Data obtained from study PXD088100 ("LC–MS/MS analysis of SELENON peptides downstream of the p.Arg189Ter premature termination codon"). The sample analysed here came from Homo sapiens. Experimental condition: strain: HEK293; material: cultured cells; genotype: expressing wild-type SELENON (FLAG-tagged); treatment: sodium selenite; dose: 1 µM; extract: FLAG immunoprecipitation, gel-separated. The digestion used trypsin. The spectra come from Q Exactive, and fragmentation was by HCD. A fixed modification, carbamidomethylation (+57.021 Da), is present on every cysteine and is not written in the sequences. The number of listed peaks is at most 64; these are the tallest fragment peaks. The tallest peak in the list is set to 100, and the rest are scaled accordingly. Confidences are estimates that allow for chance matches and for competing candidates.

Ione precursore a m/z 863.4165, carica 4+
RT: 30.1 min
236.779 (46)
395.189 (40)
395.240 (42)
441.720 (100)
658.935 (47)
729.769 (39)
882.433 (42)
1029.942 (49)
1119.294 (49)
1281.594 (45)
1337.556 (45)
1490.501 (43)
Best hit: RPHHWPAMKFRSHPDHSTYAEVEPSGHEK (prob. 0.60)
Measured neutral mass: 3449.637 Da
Peak annotations:
* 882.433 = b(7)
* 441.720 = b(7)²⁺